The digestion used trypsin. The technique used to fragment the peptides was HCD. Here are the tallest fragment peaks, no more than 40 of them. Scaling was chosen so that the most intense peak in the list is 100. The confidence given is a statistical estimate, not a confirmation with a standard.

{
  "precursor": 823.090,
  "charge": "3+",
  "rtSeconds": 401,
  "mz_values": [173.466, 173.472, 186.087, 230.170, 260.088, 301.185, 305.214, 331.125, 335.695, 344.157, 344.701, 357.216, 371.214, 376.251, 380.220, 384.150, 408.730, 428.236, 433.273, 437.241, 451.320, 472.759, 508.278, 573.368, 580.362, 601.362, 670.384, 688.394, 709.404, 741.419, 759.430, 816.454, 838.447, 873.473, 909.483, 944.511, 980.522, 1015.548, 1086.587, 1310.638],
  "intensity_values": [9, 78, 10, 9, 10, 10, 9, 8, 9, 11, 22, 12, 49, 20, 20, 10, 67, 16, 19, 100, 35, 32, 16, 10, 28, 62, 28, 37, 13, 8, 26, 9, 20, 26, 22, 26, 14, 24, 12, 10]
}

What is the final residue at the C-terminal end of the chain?
K, that is, lysine.

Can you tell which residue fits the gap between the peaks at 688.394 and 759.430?
Gap 71.036: alanine (A), residue mass 71.037.

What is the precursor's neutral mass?
2466.248 Da, found by subtracting 1.00728 from the m/z and multiplying the difference by 3.

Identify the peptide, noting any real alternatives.
[iTRAQ8plex]-AGPASAGGAAAASGDAAAEEEK[iTRAQ8plex] (near certain)

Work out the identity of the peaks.
601.362 → b4
688.394 → b5
451.320 → y1
580.362 → y2
670.384 → b5-H2O
873.473 → b8
944.511 → b9
759.430 → b6
1015.548 → b10
909.483 → y5
838.447 → y4
376.251 → b1
433.273 → b2
980.522 → y6
709.404 → y3
1086.587 → b11
573.368 → a4
260.088 → SGD internal
1310.638 → y10
186.087 → AGG internal
816.454 → b7
305.214 → tag ion
741.419 → b6-H2O
331.125 → ASGD internal